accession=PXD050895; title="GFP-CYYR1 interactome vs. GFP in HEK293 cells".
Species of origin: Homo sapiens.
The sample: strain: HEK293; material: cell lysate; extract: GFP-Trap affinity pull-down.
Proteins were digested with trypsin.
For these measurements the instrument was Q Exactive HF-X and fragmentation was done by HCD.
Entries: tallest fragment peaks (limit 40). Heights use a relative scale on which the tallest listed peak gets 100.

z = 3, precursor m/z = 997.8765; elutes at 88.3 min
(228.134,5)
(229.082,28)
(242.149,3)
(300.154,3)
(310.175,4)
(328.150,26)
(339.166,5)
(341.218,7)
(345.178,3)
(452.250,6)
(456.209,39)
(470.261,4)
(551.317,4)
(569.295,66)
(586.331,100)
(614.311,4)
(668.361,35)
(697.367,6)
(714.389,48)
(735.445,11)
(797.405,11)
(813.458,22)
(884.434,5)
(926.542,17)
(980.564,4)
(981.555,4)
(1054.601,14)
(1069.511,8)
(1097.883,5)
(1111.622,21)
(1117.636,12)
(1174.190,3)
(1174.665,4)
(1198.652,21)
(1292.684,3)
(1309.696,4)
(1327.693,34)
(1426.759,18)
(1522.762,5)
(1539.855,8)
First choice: EALDCILPPTRPTDKPLRLPLQDVYK (uncertain)
Measured neutral mass: 2990.608 Da
Fragment ions: y19^2 1117.636; y12^2 735.445; b14 1522.762; y2 310.175; y20^2 1174.190